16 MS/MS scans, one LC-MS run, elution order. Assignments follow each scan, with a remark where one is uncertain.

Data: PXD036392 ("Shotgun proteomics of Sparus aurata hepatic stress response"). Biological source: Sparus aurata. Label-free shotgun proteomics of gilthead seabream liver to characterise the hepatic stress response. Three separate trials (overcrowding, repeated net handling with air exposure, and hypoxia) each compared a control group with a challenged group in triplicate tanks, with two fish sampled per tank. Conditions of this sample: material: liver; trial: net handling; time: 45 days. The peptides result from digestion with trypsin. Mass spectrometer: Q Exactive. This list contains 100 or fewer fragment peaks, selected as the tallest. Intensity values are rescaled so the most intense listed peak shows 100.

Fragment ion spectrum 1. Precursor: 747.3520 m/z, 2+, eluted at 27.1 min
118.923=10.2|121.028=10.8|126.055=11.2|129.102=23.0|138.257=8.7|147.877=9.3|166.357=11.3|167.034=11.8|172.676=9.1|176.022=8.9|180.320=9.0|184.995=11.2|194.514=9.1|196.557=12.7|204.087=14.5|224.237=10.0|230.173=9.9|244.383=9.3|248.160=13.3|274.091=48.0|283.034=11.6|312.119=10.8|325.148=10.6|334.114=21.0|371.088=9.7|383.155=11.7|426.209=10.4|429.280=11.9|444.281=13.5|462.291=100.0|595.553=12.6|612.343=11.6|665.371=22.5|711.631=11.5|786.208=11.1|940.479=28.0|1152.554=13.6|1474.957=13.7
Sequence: KTEAKEEEDEGTK, about even
Matched peaks: y2 248.16, y1-18 129.10

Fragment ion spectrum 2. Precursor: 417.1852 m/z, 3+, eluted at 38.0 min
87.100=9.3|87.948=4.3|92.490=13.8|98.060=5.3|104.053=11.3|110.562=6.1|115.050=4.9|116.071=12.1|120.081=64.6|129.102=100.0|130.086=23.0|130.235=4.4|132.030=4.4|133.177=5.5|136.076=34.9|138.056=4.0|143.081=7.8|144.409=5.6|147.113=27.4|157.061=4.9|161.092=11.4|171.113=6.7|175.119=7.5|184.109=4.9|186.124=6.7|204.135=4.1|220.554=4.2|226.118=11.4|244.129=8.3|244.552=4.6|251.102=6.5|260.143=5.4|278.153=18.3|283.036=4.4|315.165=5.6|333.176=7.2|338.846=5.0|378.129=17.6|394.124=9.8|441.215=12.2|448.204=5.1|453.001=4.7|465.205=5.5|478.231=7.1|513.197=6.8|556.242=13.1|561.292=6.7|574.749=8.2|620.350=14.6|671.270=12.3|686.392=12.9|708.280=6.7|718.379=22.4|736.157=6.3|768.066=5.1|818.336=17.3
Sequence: TSDKFDDYMK, almost certain
Precursor error: +0.4 ppm
Matched peaks: y1 147.11, y2 278.15, y3 441.22, y4 556.24, y5 671.27, y6 818.34, y9(2+) 574.75, y1-18 129.10, y1-17 130.09, y2-18 260.14, y7-17(2+) 465.21, a2 161.09, int(FDD) 378.13, int(DDY) 394.12, int(SDKF) 478.23, M immonium 104.05, F immonium 120.08, Y immonium 136.08

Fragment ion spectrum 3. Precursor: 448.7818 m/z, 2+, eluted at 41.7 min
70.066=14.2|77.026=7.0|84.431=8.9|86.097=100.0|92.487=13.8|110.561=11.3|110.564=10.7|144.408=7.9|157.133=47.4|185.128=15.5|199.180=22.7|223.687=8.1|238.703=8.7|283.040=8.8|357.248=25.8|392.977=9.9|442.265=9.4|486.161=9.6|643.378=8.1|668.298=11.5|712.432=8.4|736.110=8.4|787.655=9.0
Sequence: AILNQPLK, more likely than not
Matched peaks: y3 357.25, y6 712.43, b2 185.13, a2 157.13, P immonium 70.07, L/I immonium 86.10

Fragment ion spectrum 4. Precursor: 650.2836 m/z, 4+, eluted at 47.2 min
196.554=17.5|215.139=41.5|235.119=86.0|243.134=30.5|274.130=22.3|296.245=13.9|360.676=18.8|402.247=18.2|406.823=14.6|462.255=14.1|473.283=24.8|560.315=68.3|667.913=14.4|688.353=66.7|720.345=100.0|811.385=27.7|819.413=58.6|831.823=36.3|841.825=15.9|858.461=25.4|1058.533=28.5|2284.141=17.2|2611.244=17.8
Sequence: HPTFGENNC(cam)GHGEDAGVVC(cam)SANIR, highly likely
Precursor error: -3.2 ppm
Matched peaks: y3 402.25, y4 473.28, y5 560.32, y6 720.35, y6(2+) 360.68, y7 819.41, b2 235.12, b16-18(2+) 831.82

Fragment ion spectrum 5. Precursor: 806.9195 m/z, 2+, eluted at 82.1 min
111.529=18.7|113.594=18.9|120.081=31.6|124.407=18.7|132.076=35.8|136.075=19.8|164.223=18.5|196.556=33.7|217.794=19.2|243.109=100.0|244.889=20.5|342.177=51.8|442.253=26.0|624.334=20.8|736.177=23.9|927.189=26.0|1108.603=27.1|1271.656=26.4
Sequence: NQVYLSYNNVSALK, about even
Matched peaks: y10 1108.60, y11 1271.66, b2 243.11, b3 342.18, Y immonium 136.08

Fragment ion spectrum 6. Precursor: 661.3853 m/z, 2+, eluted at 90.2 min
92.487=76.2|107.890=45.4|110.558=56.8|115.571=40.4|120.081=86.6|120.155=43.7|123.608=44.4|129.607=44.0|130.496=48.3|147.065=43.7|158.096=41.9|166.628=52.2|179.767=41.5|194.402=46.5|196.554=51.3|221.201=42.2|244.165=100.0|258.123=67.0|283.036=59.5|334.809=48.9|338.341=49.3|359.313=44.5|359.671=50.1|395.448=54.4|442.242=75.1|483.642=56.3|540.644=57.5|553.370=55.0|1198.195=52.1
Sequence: WAVQQGVPVLPK, highly likely
Precursor error: +0.5 ppm
Matched peaks: y2 244.17, y5 553.37, b2 258.12

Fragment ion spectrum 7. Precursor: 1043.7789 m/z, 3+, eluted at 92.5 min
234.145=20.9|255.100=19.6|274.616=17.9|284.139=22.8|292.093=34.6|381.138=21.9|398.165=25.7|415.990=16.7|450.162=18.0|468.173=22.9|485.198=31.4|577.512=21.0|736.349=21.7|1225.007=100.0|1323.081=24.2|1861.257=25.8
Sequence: NPDASPVPWC(cam)YTTDTEMERENC(cam)EISK, about even
Matched peaks: y2 234.15, y19(2+) 1225.01, b4 398.17, b5 485.20, b4-17 381.14, b5-17 468.17, int(PW) 284.14

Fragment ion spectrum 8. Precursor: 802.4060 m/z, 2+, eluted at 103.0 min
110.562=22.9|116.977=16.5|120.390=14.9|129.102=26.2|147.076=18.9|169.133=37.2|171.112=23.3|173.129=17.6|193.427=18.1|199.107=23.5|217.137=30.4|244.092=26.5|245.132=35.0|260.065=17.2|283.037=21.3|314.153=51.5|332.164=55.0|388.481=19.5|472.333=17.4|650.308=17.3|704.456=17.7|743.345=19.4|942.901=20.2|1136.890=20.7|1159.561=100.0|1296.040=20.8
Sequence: IMSIPEDEQIGMLK, about even
Matched peaks: y10 1159.56, b2 245.13, b3 332.16, y1-18 129.10, b3-18 314.15, a2 217.14

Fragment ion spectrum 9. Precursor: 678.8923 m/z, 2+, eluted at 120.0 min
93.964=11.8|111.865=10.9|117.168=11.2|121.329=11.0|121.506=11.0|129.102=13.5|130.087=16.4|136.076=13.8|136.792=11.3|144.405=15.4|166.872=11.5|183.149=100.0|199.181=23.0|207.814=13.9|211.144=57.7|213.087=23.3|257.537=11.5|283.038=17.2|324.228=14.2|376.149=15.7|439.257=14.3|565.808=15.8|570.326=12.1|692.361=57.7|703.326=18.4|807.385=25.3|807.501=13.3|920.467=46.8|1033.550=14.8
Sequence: LLPILDPDYVAK, highly likely
Precursor error: -0.0 ppm
Matched peaks: y6 692.36, y7 807.39, y8 920.47, y9 1033.55, y10(2+) 565.81, b3 324.23, y1-18 129.10, y1-17 130.09, a2 199.18, int(PDY) 376.15, int(PILD) 439.26, Y immonium 136.08

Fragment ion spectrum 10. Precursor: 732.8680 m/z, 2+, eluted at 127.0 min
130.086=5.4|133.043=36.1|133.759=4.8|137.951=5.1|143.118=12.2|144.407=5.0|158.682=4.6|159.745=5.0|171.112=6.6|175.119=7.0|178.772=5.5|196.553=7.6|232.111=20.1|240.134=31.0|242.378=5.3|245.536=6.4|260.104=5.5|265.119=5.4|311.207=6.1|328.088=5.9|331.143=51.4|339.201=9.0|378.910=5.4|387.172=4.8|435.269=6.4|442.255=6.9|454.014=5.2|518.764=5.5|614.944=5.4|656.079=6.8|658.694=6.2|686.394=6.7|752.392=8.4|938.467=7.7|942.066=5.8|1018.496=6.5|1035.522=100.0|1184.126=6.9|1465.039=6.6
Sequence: AVC(cam)VPWSTELFR, almost certain
Precursor error: -1.1 ppm
Matched peaks: y1 175.12, y3 435.27, y6 752.39, y7 938.47, y8 1035.52, b2 171.11, b3 331.14, y8-17 1018.50, a2 143.12, int(VC(cam)-28) 232.11, int(VC(cam)) 260.10, C(cam) immonium 133.04

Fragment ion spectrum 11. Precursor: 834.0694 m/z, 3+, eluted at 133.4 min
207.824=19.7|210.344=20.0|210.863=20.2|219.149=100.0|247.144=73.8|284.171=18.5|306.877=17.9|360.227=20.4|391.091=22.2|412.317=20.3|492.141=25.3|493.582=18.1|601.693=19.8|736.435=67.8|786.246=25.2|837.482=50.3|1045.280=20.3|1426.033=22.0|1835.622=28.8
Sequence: VFIWTC(cam)DDPAGNTWTPELLHK, highly likely
Precursor error: -1.2 ppm
Matched peaks: y2 284.17, y6 736.44, y7 837.48, b2 247.14, b3 360.23, a2 219.15, int(C(cam)DD) 391.09, int(TC(cam)DD) 492.14

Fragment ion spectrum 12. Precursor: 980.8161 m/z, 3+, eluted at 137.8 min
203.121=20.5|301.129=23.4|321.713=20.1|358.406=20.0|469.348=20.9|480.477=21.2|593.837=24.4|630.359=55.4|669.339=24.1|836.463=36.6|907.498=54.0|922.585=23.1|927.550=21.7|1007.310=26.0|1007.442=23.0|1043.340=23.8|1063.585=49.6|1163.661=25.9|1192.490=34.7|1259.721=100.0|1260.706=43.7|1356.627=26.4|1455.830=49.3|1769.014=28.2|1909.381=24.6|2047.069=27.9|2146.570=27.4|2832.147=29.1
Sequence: VMGAC(cam)C(cam)ENVIGYMPVPVGVAGPLHLDGK, about even
Matched peaks: y8 836.46, y9 907.50, y11 1063.59, y13 1259.72, y13(2+) 630.36, y15 1455.83, a2 203.12

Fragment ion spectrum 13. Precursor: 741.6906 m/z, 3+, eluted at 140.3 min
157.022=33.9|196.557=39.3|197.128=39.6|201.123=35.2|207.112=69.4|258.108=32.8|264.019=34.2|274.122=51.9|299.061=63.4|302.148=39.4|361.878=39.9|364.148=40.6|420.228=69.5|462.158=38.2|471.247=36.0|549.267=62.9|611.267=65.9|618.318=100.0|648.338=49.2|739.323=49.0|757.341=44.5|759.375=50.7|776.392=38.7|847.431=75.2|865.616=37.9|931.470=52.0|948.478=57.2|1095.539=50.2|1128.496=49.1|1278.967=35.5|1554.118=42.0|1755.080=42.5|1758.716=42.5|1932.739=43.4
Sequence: QLEQEEIEEFTAQVEC(cam)LK, highly likely
Precursor error: +3.9 ppm
Matched peaks: y3 420.23, y4 549.27, y5 648.34, y6 776.39, y7 847.43, y8 948.48, y9 1095.54, b6 757.34, b9 1128.50, y6-17 759.38, y8-17 931.47, b5-17 611.27, b6-18 739.32, int(EQ) 258.11, int(C(cam)L) 274.12

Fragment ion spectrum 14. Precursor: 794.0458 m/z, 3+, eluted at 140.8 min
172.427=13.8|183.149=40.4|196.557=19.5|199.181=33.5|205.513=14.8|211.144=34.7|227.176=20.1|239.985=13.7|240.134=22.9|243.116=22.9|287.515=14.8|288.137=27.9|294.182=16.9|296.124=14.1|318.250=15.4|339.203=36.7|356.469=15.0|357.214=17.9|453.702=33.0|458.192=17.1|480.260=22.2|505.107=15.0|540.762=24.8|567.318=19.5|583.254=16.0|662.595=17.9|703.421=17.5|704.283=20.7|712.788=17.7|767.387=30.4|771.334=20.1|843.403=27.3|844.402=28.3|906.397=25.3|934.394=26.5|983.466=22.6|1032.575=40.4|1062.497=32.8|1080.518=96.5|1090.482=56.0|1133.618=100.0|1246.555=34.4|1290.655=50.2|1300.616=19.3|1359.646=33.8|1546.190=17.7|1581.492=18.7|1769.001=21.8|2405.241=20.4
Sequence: GVMVC(cam)VSHGYPLPTDWTWFK, highly likely
Precursor error: -1.0 ppm
Matched peaks: y2 294.18, y3 480.26, y5 767.39, y7 983.47, y8 1080.52, y8(2+) 540.76, y10 1290.66, b3 288.14, b10 1090.48, b12 1300.62, y8-18 1062.50

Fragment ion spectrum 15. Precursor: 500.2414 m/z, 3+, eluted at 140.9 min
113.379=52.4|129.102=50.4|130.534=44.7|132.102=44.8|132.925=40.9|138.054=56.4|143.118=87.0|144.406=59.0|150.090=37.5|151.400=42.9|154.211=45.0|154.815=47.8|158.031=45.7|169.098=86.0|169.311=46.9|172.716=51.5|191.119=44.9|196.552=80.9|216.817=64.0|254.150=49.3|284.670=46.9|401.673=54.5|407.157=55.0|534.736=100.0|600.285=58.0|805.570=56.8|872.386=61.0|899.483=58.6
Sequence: KNGMYDNRSSAQK, about even
Matched peaks: y10(2+) 600.29, y1-18 129.10

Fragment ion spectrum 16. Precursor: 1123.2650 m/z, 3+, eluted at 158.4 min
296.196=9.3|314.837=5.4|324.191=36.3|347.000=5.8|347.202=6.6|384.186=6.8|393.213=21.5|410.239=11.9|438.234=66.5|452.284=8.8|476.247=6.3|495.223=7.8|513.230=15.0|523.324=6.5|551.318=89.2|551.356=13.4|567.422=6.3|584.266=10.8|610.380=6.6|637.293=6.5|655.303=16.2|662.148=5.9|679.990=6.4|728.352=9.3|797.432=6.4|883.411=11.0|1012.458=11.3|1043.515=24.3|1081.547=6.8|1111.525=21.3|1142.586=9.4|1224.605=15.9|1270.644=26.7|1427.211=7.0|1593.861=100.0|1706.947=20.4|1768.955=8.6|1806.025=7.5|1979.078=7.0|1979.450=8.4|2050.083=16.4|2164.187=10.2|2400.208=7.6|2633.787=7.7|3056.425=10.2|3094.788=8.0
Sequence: (pyro)-QLVNLPAGSAEAALDEVLPLIQVYQYLETAR, highly likely
Precursor error: +0.6 ppm
Matched peaks: y3 347.20, y4 476.25, y8 1043.52, y9 1142.59, y10 1270.64, y13 1593.86, y13(2+) 797.43, y14 1706.95, y15 1806.03, y17 2050.08, b3 324.19, b4 438.23, b5 551.32, a3 296.20, a4 410.24, a5 523.32, int(PAGSA) 384.19, int(PLIQ) 452.28, int(PAGSAE) 513.23, int(PLIQV) 551.36